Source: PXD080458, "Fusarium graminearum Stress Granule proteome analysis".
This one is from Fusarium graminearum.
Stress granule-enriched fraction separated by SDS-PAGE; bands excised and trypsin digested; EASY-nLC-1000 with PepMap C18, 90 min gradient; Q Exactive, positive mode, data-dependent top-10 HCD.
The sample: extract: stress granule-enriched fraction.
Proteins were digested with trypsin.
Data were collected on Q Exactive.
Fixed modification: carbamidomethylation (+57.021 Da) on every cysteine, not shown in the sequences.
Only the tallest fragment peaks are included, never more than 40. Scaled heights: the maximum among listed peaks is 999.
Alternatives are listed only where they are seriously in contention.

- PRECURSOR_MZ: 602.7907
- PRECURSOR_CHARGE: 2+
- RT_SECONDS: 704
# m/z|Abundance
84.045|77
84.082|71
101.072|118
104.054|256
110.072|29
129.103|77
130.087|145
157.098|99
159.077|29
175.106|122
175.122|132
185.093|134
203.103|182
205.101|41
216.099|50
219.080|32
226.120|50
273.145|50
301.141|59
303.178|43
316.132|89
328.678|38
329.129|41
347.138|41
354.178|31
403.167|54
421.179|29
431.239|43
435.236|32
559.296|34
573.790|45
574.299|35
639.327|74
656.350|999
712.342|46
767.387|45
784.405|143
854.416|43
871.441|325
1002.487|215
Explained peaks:
175.122 → y1 +R
303.178 → y2 +Q
431.239 → y3 +Q
559.296 → y4 +Q
656.350 → y5 +P
328.678 → y5(2+)
784.405 → y6 +Q
871.441 → y7 +S
1002.487 → y8 +M
203.103 → b2 +TT
421.179 → b4 +MS
639.327 → y5-17
767.387 → y6-17
854.416 → y7-17
185.093 → b2-18
316.132 → b3-18
403.167 → b4-18
175.106 → a2
216.099 → internal-SQ
219.080 → internal-MS
226.120 → internal-QP
329.129 → internal-MSQ-18
347.138 → internal-MSQ
354.178 → internal-QPQ
84.045 → immonium Q-17
101.072 → immonium Q
104.054 → immonium M
Match: TTMSQPQQQR
Certainty: 99%
Elemental formula: C47H81N17O18S
Mass error: +0.2 ppm
Intensity explained: 82%
Measured neutral mass: 1203.567 Da
Residues the ladder does not order: none